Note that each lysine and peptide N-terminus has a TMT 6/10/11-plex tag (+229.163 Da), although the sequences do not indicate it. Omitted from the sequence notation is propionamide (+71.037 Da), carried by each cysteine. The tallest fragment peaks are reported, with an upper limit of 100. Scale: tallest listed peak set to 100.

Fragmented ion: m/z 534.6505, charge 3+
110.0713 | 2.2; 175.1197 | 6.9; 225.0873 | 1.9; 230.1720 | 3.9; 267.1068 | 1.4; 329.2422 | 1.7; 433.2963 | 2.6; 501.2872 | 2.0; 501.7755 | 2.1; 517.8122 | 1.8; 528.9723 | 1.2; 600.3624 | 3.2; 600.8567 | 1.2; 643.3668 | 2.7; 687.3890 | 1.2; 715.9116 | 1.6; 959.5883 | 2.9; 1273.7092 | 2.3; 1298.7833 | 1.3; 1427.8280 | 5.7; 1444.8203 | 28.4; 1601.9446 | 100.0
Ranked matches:
- VQGEAQKVER (99%)
Mods: only the fixed ones; Explained intensity: 74%; Observed mass: 1600.930 Da; Stretches of unproven order: Q2-E4, A5-K7
Fragment ions:
175.12,y(1)
230.17,whole tag
329.24,b(1)
528.97,precursor-NH3+++
600.36,b(7)++
643.37,b(4)
959.59,y(6)
1273.71,y(9)
1298.78,b(8)
1427.83,b(9)
1601.94,precursor

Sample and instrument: Taxon: Mus musculus. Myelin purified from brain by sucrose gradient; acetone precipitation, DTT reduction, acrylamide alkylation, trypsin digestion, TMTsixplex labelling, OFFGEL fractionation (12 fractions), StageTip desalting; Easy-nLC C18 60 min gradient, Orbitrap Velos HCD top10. The sample: material: brain myelin; mixed conditions: wild type and FA2H knockout at 6, 13 and 17 months. Peptides were generated by digestion with trypsin. Measurements were performed with LTQ Orbitrap Velos as the instrument. Processing: isotope clusters collapsed and converted to charge 1; other peaks left as measured.